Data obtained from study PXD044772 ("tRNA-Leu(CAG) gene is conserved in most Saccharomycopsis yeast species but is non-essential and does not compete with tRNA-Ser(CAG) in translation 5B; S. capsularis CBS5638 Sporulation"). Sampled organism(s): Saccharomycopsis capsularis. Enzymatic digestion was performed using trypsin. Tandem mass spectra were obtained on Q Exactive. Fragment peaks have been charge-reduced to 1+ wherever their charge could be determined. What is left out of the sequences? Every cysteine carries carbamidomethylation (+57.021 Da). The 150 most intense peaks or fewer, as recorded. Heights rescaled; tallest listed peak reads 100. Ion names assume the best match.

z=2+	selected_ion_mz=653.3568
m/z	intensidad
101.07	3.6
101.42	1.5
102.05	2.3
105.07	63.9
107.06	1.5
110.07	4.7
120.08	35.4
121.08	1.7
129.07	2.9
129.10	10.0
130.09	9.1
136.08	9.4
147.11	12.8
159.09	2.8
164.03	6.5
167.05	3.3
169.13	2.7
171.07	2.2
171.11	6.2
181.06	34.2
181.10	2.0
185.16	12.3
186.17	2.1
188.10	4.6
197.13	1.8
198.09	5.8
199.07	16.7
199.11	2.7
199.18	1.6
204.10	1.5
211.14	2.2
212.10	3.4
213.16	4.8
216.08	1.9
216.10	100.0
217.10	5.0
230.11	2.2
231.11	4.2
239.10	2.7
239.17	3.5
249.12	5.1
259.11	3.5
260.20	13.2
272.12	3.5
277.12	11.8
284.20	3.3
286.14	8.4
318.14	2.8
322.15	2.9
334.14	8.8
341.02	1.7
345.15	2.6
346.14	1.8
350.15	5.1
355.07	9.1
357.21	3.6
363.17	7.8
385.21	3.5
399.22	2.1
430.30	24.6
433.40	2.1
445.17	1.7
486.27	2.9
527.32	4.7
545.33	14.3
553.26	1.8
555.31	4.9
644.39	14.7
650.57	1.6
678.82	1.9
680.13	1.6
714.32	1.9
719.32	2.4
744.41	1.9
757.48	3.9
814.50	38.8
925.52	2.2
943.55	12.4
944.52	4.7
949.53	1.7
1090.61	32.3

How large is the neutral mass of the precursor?
1304.699 Da [(m/z − 1.00728) × 2].

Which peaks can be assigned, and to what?
immonium Q (101.07); immonium E (102.05); immonium F (120.08); immonium F iso1 (121.08); y1-H2O (129.10); y1-NH3 (130.09); y1 (147.11); internal GL (171.11); internal LV-CO (185.16); internal LV-CO iso1 (186.17); a2 (188.10); b2-H2O (198.09); b2-NH3 (199.07); internal LV (213.16); b2 (216.10); b2 iso1 (217.10); internal FE-CO (249.12); internal FE-H2O (259.11); y2 (260.20); internal VDG (272.12); internal FE (277.12); internal GLI (284.20); internal DGL (286.14); internal FEG (334.14); b3-H2O (345.15); b3-NH3 (346.14); b3 (363.17); internal GLVD (385.21); internal EGLV (399.22); y4 (430.30); y5-H2O (527.32); y5 (545.33); y6 (644.39); y7 (757.48); y8 (814.50); y9-H2O (925.52); y9 (943.55); y10 (1090.61)

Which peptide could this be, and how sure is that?
* SQFEGLVDGLIK (prob. 0.99)

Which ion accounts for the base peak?
The annotation at m/z 216.10 is b2, which stands for the first 2 residues (SQ), charge 1+.